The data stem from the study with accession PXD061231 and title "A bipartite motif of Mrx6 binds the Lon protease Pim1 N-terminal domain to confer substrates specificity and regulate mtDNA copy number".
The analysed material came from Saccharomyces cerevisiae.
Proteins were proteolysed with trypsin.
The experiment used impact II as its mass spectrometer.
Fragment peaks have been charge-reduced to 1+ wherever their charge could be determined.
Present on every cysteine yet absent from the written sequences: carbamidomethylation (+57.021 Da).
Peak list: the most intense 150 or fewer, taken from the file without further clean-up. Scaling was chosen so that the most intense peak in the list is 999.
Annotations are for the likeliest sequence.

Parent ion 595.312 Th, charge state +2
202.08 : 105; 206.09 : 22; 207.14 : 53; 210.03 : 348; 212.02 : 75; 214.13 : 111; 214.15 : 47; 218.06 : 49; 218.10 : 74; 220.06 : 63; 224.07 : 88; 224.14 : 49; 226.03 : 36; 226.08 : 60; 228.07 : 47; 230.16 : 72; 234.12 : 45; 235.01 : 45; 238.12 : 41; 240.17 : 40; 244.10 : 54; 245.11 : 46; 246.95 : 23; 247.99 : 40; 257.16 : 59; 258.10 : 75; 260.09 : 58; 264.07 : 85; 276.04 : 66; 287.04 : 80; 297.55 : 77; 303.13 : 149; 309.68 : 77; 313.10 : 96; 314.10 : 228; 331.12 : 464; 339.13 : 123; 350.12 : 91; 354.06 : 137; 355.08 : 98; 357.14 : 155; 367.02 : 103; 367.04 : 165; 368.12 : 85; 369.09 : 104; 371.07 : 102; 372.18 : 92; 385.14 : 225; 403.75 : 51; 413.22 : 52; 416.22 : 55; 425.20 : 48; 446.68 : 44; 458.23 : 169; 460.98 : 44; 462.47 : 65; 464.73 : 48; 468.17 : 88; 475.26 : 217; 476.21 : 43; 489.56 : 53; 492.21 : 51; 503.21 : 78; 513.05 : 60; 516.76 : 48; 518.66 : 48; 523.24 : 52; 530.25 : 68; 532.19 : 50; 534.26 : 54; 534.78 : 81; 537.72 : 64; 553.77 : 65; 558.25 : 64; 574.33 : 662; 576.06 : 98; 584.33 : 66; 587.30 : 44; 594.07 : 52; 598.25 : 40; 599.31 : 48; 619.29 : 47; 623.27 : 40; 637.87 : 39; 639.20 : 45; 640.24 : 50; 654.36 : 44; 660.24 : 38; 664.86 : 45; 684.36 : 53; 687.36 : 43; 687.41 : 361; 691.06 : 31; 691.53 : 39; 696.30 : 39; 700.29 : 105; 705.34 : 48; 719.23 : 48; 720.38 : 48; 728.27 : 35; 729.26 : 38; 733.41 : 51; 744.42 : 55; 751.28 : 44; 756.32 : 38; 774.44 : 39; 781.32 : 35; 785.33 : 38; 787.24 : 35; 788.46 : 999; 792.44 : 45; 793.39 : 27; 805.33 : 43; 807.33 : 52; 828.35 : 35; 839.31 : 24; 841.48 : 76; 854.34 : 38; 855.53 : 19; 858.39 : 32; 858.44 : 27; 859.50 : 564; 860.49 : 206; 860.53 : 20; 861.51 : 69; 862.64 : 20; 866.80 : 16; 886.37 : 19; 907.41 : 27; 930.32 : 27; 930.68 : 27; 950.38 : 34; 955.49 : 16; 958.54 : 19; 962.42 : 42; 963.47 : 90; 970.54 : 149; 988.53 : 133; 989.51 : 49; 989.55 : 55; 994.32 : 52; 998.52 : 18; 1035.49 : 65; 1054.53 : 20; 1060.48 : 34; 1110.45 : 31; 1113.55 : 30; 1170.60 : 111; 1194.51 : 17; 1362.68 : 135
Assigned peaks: b2 202.08, y2-NH3 257.16, a3 303.13, b3-NH3 314.10, b3 331.12, b4-NH3 385.14, y4-NH3 458.23, y4 475.26, b5 503.21, y5 574.33, y6 687.41, y7 788.46, y8-H2O 841.48, y8 859.50, y9-H2O 970.54, y9 988.53
Peptide: SNEATLVNSVR 0.99
PTMs: none
Molecular formula: C48H84N16O19
Calculated monoisotopic mass: 1188.6099 Da
Matched intensity: 37%
Species: Saccharomyces cerevisiae